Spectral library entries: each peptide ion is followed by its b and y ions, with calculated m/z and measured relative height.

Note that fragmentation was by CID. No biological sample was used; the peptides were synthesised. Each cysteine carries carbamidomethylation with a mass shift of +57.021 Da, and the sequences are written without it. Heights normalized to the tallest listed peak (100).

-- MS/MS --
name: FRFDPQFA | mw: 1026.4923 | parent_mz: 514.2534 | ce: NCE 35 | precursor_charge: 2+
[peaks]
	237.1234	11 <y2>
	396.1954	4 <b6(2+)>
	462.2347	8 <y4>
	469.7296	100 <b7(2+)>
	566.2722	10 <b4>
	791.3835	27 <b6>

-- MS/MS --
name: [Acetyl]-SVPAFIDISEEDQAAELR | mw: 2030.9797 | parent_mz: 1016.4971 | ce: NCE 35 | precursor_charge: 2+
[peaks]
	288.2030	5 <y2>
	326.1711	3 <b3>
	397.2082	5 <b4>
	417.2456	24 <y3>
	488.2827	15 <y4>
	544.2766	33 <b5>
	559.3198	15 <y5>
	630.8069	1 <y11(2+)>
	657.3607	17 <b6>
	687.3784	8 <y6>
	688.3204	4 <y12(2+)>
	744.8625	3 <y13(2+)>
	772.3876	9 <b7>
	802.4053	21 <y7>
	818.3967	4 <y14(2+)>
	853.9152	1 <y15(2+)>
	885.4716	30 <b8>
	902.4416	100 <y16(2+)>
	931.4479	22 <y8>
	951.9758	23 <y17(2+)>
	972.5037	15 <b9>
	1060.4906	20 <y9>
	1101.5463	2 <b10>
	1147.5226	46 <y10>
	1230.5889	6 <b11>
	1260.6067	8 <y11>
	1345.6158	2 <b12>
	1375.6335	19 <y12>
	1473.6744	3 <b13>
	1488.7177	4 <y13>
	1544.7115	13 <b14>
	1615.7487	19 <b15>
	1635.7860	2 <y14>
	1744.7913	7 <b16>
	1857.8752	8 <b17>

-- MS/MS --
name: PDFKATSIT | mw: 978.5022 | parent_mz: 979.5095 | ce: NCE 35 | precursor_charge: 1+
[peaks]
	360.1554	2 <b3>
	488.2504	6 <b4>
	559.2875	5 <b5>
	620.3614	2 <y6>
	660.3351	8 <b6>
	747.3672	11 <b7>
	767.4298	21 <y7>
	860.4512	100 <b8>

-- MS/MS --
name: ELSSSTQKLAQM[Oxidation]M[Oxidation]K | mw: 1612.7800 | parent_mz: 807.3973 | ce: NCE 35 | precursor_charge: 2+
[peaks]
	441.1836	13 <y3>
	505.2621	7 <y8(2+)>
	569.2422	13 <y4>
	640.2793	27 <y5>
	642.8179	13 <y11(2+)>
	686.3340	27 <y12(2+)>
	733.3363	7 <b7>
	734.3445	47 <b13(2+)>
	742.8760	100 <y13(2+)>
	753.3633	33 <y6>
	881.4583	13 <y7>
	974.5153	27 <b9>
	1009.5169	7 <y8>
	1045.5524	20 <b10>
	1110.5646	7 <y9>
	1173.6110	13 <b11>

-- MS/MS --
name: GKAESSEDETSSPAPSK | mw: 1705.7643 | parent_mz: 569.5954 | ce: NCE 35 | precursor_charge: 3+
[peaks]
	186.1237	4 <b2>
	250.1474	7 <y5(2+)>
	293.6634	4 <y6(2+)>
	331.1976	33 <y3>
	337.1794	2 <y7(2+)>
	386.2034	4 <b4>
	387.7032	9 <y8(2+)>
	402.2347	4 <y4>
	467.1935	16 <b9(2+)>
	473.2354	4 <b5>
	499.2875	100 <y5>
	509.7380	2 <y10(2+)>
	517.7173	27 <b10(2+)>
	560.2675	9 <b6>
	561.2333	22 <b11(2+)>
	586.3195	49 <y6>
	604.7493	71 <b12(2+)>
	653.2757	4 <b13(2+)>
	661.2913	4 <y13(2+)>
	673.3515	33 <y7>
	689.3101	47 <b7>
	737.3206	4 <b15(2+)>
	761.3312	2 <y15(2+)>
	774.3992	11 <y8>
	780.8366	4 <b16(2+)>
	804.3370	4 <b8>
	933.3796	7 <b9>
	1034.4272	4 <b10>
	1121.4594	2 <b11>

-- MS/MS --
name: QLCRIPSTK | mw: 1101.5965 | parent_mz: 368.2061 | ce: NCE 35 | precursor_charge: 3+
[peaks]
	336.1865	9 <b5(2+)>
	351.2189	18 <y6(2+)>
	431.2342	27 <y7(2+)>
	432.2453	100 <y4>

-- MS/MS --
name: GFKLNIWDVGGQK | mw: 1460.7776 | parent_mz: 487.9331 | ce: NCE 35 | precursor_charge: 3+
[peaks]
	147.1128	2 <y1>
	205.0972	6 <b2>
	244.6450	8 <y5(2+)>
	275.1714	1 <y2>
	280.6632	1 <b5(2+)>
	302.1585	15 <y6(2+)>
	332.1928	12 <y3>
	333.1921	3 <b3>
	337.2052	30 <b6(2+)>
	389.2143	65 <y4>
	395.1981	100 <y7(2+)>
	430.2449	46 <b7(2+)>
	446.2762	2 <b4>
	451.7402	18 <y8(2+)>
	508.7616	6 <y9(2+)>
	537.2925	21 <b9(2+)>
	560.3191	26 <b5>
	565.8033	13 <b10(2+)>
	594.3140	1 <b11(2+)>
	603.3097	52 <y6>
	629.3511	48 <y11(2+)>
	658.3433	7 <b12(2+)>
	673.4032	69 <b6>
	702.8853	1 <y12(2+)>
	789.3890	45 <y7>
	859.4825	6 <b7>
	902.4730	1 <y8>
	974.5094	6 <b8>

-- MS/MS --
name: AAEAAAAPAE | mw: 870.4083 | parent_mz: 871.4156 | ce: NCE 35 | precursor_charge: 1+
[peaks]
	272.1241	2 <b3>
	316.1503	1 <y3>
	343.1612	5 <b4>
	387.1874	6 <y4>
	414.1983	8 <b5>
	485.2354	22 <b6>
	529.2617	5 <y6>
	556.2725	100 <b7>
	653.3253	4 <b8>
	724.3624	7 <b9>
	729.3414	2 <y8>
	800.3785	18 <y9>

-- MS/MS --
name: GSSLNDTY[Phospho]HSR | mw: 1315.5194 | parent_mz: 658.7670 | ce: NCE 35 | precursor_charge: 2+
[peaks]
	232.0928	2 <b3>
	262.1510	12 <y2>
	345.1768	4 <b4>
	372.1472	3 <y5(2+)>
	399.2099	21 <y3>
	429.6607	5 <y6(2+)>
	459.2198	6 <b5>
	486.6822	42 <y7(2+)>
	528.1951	2 <b9(2+)>
	543.2242	45 <y8(2+)>
	574.2467	11 <b6>
	586.7402	100 <y9(2+)>
	630.2562	18 <y10(2+)>
	642.2396	40 <y4>
	743.2872	59 <y5>
	858.3141	60 <y6>
	918.3241	2 <b8>
	972.3571	77 <y7>
	1055.3829	10 <b9>
	1085.4412	7 <y8>
	1142.4150	7 <b10>
	1172.4731	2 <y9>

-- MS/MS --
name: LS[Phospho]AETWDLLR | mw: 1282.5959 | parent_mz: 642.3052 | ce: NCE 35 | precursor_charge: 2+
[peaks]
	281.0897	11 <b2>
	288.2030	33 <y2>
	351.7003	3 <y5(2+)>
	352.1268	3 <b3>
	401.2871	57 <y3>
	402.2242	17 <y6(2+)>
	481.1694	31 <b4>
	502.2640	8 <y8(2+)>
	516.3140	85 <y4>
	582.2171	20 <b5>
	585.7632	76 <y9(2+)>
	702.3933	68 <y5>
	768.2964	8 <b6>
	803.4410	100 <y6>
	883.3234	20 <b7>
	932.4836	29 <y7>
	996.4074	6 <b8>
	1003.5208	28 <y8>
	1109.4915	7 <b9>
	1170.5190	6 <y9>

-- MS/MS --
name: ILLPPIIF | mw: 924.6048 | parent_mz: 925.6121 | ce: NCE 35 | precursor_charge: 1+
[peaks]
	489.3072	2 <y4>
	534.3650	6 <b5>
	586.3599	100 <y5>
	647.4490	19 <b6>
	699.4440	20 <y6>
	760.5331	57 <b7>
	812.5280	1 <y7>

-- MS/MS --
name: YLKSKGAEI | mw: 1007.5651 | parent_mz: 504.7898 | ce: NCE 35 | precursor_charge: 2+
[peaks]
	246.6445	1 <b4(2+)>
	259.1526	1 <y5(2+)>
	261.1445	3 <y2>
	277.1547	17 <b2>
	310.6920	2 <b5(2+)>
	339.2027	2 <b6(2+)>
	366.7162	40 <y7(2+)>
	374.7213	5 <b7(2+)>
	389.2031	3 <y4>
	405.2496	9 <b3>
	423.2582	18 <y8(2+)>
	439.2425	33 <b8(2+)>
	492.2816	6 <b4>
	517.2980	7 <y5>
	604.3301	34 <y6>
	620.3766	5 <b5>
	677.3981	1 <b6>
	732.4250	100 <y7>
	748.4352	6 <b7>
	845.5091	5 <y8>
	877.4778	3 <b8>

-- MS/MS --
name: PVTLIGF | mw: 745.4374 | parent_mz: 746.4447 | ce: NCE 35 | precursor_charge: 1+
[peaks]
	298.1761	17 <b3>
	336.1918	2 <y3>
	411.2602	64 <b4>
	449.2758	4 <y4>
	524.3442	100 <b5>
	550.3235	7 <y5>
	581.3657	36 <b6>
	649.3920	1 <y6>

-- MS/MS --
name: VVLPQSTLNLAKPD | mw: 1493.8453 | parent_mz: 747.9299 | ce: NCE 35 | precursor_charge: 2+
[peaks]
	231.0975	32 <y2>
	312.2282	8 <b3>
	359.1925	27 <y3>
	385.7240	2 <y7(2+)>
	430.2296	8 <y4>
	479.7638	2 <y9(2+)>
	537.3395	5 <b5>
	543.3137	10 <y5>
	592.3195	100 <y11(2+)>
	624.3715	15 <b6>
	632.8848	15 <b12(2+)>
	648.8615	68 <y12(2+)>
	657.3566	9 <y6>
	681.4112	53 <b13(2+)>
	698.3958	15 <y13(2+)>
	725.4192	49 <b7>
	770.4407	5 <y7>
	838.5033	10 <b8>
	871.4883	4 <y8>
	952.5462	11 <b9>
	958.5204	9 <y9>
	1065.6302	15 <b10>
	1136.6674	65 <b11>
	1183.6317	48 <y11>
	1264.7623	86 <b12>
	1296.7158	7 <y12>